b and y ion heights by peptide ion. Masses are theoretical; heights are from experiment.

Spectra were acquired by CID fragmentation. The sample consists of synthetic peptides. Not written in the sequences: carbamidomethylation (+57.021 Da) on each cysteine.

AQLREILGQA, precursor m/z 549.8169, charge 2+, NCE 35
200.103, int 40 "b2"; 218.114, int 30 "y2"
275.135, int 170 "y3"; 299.669, int 50 "b5²⁺"
313.187, int 20 "b3"; 356.211, int 20 "b6²⁺"
388.219, int 180 "y4"; 412.753, int 50 "b7²⁺"
441.264, int 80 "b8²⁺"; 450.269, int 140 "y8²⁺"
469.288, int 60 "b4"; 501.303, int 40 "y5"
505.293, int 999 "b9²⁺"; 514.298, int 60 "y9²⁺"
598.331, int 50 "b5"; 630.346, int 20 "y6"
711.415, int 400 "b6"; 786.447, int 80 "y7"
824.499, int 859 "b7"; 881.520, int 130 "b8"

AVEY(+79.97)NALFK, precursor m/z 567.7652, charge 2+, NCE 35
171.113, int 80 "b2"; 294.181, int 130 "y2"
300.155, int 40 "b3"; 407.265, int 60 "y3"
478.302, int 30 "y4"; 482.712, int 709 "y7²⁺"
532.247, int 160 "y8²⁺"; 543.185, int 40 "b4"
592.345, int 60 "y5"; 657.228, int 30 "b5"
728.265, int 40 "b6"; 835.375, int 290 "y6"
841.349, int 110 "b7"; 964.418, int 999 "y7"
988.418, int 100 "b8"

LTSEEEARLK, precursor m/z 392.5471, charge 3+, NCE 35
215.139, int 90 "b2"; 244.171, int 40 "y4²⁺"
308.692, int 10 "y5²⁺"; 373.214, int 20 "y6²⁺"
437.735, int 20 "y7²⁺"; 481.251, int 999 "y8²⁺"
531.775, int 460 "y9²⁺"

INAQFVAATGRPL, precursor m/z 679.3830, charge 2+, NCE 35
228.134, int 40 "b2"; 229.155, int 340 "y2"
299.171, int 50 "b3"; 385.256, int 70 "y3"
427.230, int 70 "b4"; 442.277, int 460 "y4"
530.301, int 30 "y10²⁺"; 543.325, int 450 "y5"
565.819, int 529 "y11²⁺"; 574.298, int 120 "b5"
613.836, int 160 "b12²⁺"; 614.362, int 529 "y6"
622.841, int 80 "y12²⁺"; 685.399, int 450 "y7"
744.404, int 140 "b7"; 784.468, int 360 "y8"
815.441, int 160 "b8"; 916.489, int 120 "b9"
931.536, int 240 "y9"; 973.510, int 40 "b10"
1059.595, int 90 "y10"; 1129.611, int 999 "b11"
1130.632, int 799 "y11"

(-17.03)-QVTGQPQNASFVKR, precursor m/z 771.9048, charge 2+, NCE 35
303.214, int 40 "y2"; 312.155, int 70 "b3"
369.177, int 50 "b4"; 402.282, int 40 "y3"
411.235, int 30 "y7²⁺"; 497.235, int 40 "b5"
523.791, int 519 "y9²⁺"; 549.351, int 60 "y4"
616.331, int 50 "y11²⁺"; 636.383, int 170 "y5"
666.855, int 90 "y12²⁺"; 707.420, int 140 "y6"
821.463, int 230 "y7"; 836.390, int 20 "b8"
907.427, int 110 "b9"; 949.521, int 60 "y8"
1046.574, int 999 "y9"

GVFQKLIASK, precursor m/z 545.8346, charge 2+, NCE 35
234.145, int 70 "y2"; 304.166, int 40 "b3"
305.182, int 150 "y3"; 394.255, int 30 "y7²⁺"
418.266, int 150 "y4"; 432.224, int 40 "b4"
467.790, int 999 "y8²⁺"; 472.782, int 20 "b9²⁺"
517.324, int 120 "y9²⁺"; 531.350, int 210 "y5"
560.319, int 20 "b5"; 659.445, int 300 "y6"
673.403, int 110 "b6"; 786.487, int 140 "b7"
787.504, int 210 "y7"; 857.524, int 140 "b8"
934.572, int 190 "y8"; 944.556, int 70 "b9"

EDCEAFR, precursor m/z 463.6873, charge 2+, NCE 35
175.119, int 460 "y1"; 245.077, int 30 "b2"
322.187, int 999 "y2"; 341.652, int 280 "y5²⁺"
393.224, int 919 "y3"; 399.166, int 20 "y6²⁺"
405.107, int 30 "b3"; 522.267, int 410 "y4"
534.150, int 20 "b4"; 605.187, int 10 "b5"
682.298, int 100 "y5"; 752.256, int 20 "b6"

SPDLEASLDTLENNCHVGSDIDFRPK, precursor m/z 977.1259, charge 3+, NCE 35
300.119, int 100 "b3"; 413.203, int 60 "b4"
445.740, int 20 "y7²⁺"; 517.767, int 20 "y9²⁺"
542.246, int 80 "b5"; 547.335, int 280 "y4"
567.301, int 20 "y10²⁺"; 613.283, int 140 "b6"
662.362, int 70 "y5"; 700.315, int 30 "b7"
715.846, int 40 "y12²⁺"; 775.446, int 130 "y6"
813.399, int 90 "b8"; 829.889, int 80 "y14²⁺"
890.473, int 70 "y7"; 894.410, int 200 "y15²⁺"
898.891, int 100 "b16²⁺"; 928.426, int 180 "b9"
948.426, int 300 "b17²⁺"; 950.952, int 120 "y16²⁺"
1001.476, int 330 "y17²⁺"; 1020.452, int 40 "b19²⁺"
1029.474, int 110 "b10"; 1034.526, int 100 "y9"
1058.990, int 490 "y18²⁺"; 1077.966, int 70 "b20²⁺"
1115.531, int 370 "y19²⁺"; 1133.595, int 50 "y10"
1134.508, int 50 "b21²⁺"; 1142.558, int 30 "b11"
1159.047, int 699 "y20²⁺"; 1192.021, int 270 "b22²⁺"
1194.566, int 999 "y21²⁺"; 1259.087, int 549 "y22²⁺"
1265.556, int 30 "b23²⁺"; 1270.654, int 20 "y11"
1271.600, int 90 "b12"; 1315.629, int 220 "y23²⁺"
1343.606, int 80 "b24²⁺"; 1373.143, int 220 "y24²⁺"
1385.643, int 10 "b13"; 1392.132, int 50 "b25²⁺"
1421.669, int 20 "y25²⁺"; 1430.685, int 20 "y12"

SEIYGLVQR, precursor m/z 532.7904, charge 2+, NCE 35
175.119, int 50 "y1"; 217.082, int 400 "b2"
303.178, int 180 "y2"; 330.166, int 400 "b3"
402.246, int 300 "y3"; 424.753, int 390 "y7²⁺"
489.274, int 10 "y8²⁺"; 493.229, int 330 "b4"
515.330, int 130 "y4"; 550.251, int 40 "b5"
572.352, int 789 "y5"; 663.335, int 200 "b6"
735.415, int 999 "y6"; 762.403, int 140 "b7"
848.499, int 589 "y7"; 890.462, int 100 "b8"